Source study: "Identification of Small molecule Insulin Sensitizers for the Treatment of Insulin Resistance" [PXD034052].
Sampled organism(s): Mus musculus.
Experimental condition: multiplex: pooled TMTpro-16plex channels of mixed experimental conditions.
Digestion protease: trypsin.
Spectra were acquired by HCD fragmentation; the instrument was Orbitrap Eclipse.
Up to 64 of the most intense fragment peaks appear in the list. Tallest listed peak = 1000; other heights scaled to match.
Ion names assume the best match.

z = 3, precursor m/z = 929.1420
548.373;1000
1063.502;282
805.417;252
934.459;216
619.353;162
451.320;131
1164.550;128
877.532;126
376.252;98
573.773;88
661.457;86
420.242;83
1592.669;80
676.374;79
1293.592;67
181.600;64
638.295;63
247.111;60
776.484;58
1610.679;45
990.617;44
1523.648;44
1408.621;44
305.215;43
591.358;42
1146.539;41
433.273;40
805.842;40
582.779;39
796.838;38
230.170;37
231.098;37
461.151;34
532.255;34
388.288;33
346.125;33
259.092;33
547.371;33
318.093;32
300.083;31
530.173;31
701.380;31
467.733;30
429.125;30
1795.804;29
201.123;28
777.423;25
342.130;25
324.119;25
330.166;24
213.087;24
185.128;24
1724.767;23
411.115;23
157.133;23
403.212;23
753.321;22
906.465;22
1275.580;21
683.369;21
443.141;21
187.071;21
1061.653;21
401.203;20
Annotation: y1+ +K[TMTpro] at 451.320, y2+ +P at 548.373, y3+ +I at 661.457, y4+ +D at 776.484, y5+ +T at 877.532, y6+ +I at 990.617, y7+ +A at 1061.653, b1+ +[TMTpro]-A at 376.252, b2+ +G at 433.273, b3+ +W at 619.353, b4+ +G at 676.374, b5+ +E at 805.417, b6+ +E at 934.459, b7+ +E at 1063.502, b8+ +T at 1164.550, b9+ +E at 1293.592, b10+ +D at 1408.621, b11+ +D at 1523.648, b12+ +S at 1610.679, b8-H2O+ at 1146.539, b9-H2O+ at 1275.580, b12-H2O+ at 1592.669, a3+ at 591.358, a5+ at 777.423, a6+ at 906.465, LA-CO internal at 157.133, LA internal at 185.128, GE internal at 187.071, SL internal at 201.123, ET-H2O internal at 213.087, ET internal at 231.098, EE internal at 259.092, DDS-H2O internal at 300.083, DDS internal at 318.093, ITD internal at 330.166, TED internal at 346.125, AITD internal at 401.203, TEDD internal at 461.151, intact tag at 305.215
Leading candidate: [TMTpro]-AGWGEEETEDDSLAITDIPK[TMTpro] at M+1 - 90%
PTMs: a TMTpro tag on the N-terminus and a TMTpro tag on K20
Explained intensity: 79%